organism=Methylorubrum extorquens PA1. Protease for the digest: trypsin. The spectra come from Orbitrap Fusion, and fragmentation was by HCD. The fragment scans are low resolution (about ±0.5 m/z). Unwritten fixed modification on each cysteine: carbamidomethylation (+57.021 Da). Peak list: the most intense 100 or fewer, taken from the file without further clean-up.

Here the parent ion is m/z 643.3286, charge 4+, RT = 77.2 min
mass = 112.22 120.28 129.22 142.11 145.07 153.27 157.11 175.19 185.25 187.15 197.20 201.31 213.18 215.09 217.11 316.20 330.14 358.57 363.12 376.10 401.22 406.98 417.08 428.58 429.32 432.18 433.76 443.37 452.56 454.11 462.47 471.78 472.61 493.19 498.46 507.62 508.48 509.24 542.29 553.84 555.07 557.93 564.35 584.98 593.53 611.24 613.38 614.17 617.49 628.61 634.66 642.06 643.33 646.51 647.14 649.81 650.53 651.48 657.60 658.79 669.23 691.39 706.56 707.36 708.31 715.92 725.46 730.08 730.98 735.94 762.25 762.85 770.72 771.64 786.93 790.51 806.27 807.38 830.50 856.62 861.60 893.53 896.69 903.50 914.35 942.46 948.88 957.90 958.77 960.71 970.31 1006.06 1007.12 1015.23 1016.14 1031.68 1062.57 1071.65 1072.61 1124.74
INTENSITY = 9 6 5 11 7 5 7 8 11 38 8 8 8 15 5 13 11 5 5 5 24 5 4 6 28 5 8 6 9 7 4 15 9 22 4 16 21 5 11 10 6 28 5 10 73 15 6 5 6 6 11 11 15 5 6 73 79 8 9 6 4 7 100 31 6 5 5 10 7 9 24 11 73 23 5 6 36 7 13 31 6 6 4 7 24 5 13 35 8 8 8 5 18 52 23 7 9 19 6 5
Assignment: ITDVIDSDTAQLIAEEMGHTVRR
Confidence: 0.99
Mods: none
Calculated monoisotopic mass: 2569.2806 Da
Backbone bonds with an ion: 14 of 22
Source protein: Translation initiation factor IF-2 (infB, A0A2N9AQR3)
Residues the ladder does not order: I1-T2, D8-T9, E15-M17, G18-R22
Annotation: y1+ at 175.19 | y6+ at 725.46 | y9++ at 557.93 | y10++ at 593.53 | y11++ at 649.81 | y12++ at 706.56 | y13++ at 770.72 | y14++ at 806.27 | y16++ at 914.35 | y17++ at 957.90 | y18++ at 1015.23 | b2+ at 215.09 | b3+ at 330.14 | b4+ at 429.32 | b5+ at 542.29 | b6+ at 657.60 | b9+ at 960.71 | b10+ at 1031.68 | b2-H2O+ at 197.20 | b9-H2O+ at 942.46 | a2+ at 187.15 | a4+ at 401.22 | y7+ or y15++ at 856.62